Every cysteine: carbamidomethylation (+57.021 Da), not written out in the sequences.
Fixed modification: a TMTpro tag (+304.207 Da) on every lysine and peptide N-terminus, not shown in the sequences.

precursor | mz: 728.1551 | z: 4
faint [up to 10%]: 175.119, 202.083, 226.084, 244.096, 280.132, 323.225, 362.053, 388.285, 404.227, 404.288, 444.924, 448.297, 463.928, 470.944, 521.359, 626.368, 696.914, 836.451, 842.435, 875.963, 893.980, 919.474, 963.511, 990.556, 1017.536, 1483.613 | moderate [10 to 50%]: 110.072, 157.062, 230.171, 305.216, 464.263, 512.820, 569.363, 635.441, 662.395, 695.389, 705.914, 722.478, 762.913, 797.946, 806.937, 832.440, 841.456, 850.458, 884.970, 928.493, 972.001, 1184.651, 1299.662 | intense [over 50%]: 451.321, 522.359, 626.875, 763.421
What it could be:
- KSAELDASDSSSSSNLSLAK - 0.99
Chemical formula: C104[13C]21H212N26[15N]6O45 | Intensity explained: 70% | Backbone bonds with an ion: 14 of 19 | Protein: MAP/microtubule affinity-regulating kinase 3 (Mark3, Q03141) | Residues: 367-386 | Measured neutral mass: 2908.591 Da | Residues the ladder does not order: K1-A3, S13-L16
Matched peaks: 202.083 internal SN; 305.216 whole tag; 448.297 b3 2+; 451.321 y1; 512.820 b4 2+; 522.359 y2; 569.363 b5 2+; 626.875 b6 2+; 635.441 y3; 662.395 b7 2+; 696.914 b8-H2O 2+; 705.914 b8 2+; 722.478 y4; 763.421 b9 2+; 797.946 b10-H2O 2+; 806.937 b10 2+; 841.456 b11-H2O 2+; 850.458 b11 2+; 884.970 b12-H2O 2+; 893.980 b12 2+; 928.493 b13-H2O 2+; 972.001 b14-H2O 2+

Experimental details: The biological source of the sample is Mus musculus. For digestion, trypsin was used. The instrument in this experiment was Orbitrap Fusion Lumos.